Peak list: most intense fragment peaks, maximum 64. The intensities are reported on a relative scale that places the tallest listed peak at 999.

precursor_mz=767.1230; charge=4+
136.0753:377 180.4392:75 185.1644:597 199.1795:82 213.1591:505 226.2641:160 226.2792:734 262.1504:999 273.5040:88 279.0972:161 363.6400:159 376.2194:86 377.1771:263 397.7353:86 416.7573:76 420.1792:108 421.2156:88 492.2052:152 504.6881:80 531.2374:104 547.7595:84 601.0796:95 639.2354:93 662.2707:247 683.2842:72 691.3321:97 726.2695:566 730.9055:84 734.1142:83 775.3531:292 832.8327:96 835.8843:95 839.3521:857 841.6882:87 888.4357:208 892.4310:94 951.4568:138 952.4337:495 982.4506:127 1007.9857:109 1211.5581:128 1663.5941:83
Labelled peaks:
136.0753,imm Y
185.1644,a2
213.1591,b2
262.1504,y2
279.0972,internal-YD
363.6400,y6++
376.2194,b3
377.1771,y3
420.1792,y7++
492.2052,y4
639.2354,y5
662.2707,y6-CH4SO
691.3321,b6
726.2695,y6
775.3531,y7-CH4SO
839.3521,y7
888.4357,y8-CH4SO
952.4337,y8
1007.9857,b18++
Interpretation: VLYDAEISQIHQSVTDTNVILSM(ox)DN(deam)SR
Probability: 0.90
Could also be: none
PTMs: oxidation on M23 and deamidation on N25
Monoisotopic mass: 3064.4659 Da
Matched intensity: 69%
Bonds covered: 11 of 26
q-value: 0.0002
From protein: Keratin, type II cytoskeletal 2 epidermal (KRT2, P35908)
Position in protein: 315-341
Protein's organism: Homo sapiens
Residues the ladder does not order: V1-L2, D4-E6, I7-N18, S26-R27

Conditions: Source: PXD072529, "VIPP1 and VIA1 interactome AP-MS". Organisms in this study: Synechocystis sp. PCC 6803 and Chlamydomonas reinhardtii. Experimental condition: extract: co-immunoprecipitation eluate, in-gel trypsin digest. Digestion of the proteins employed trypsin. Frag. method: HCD.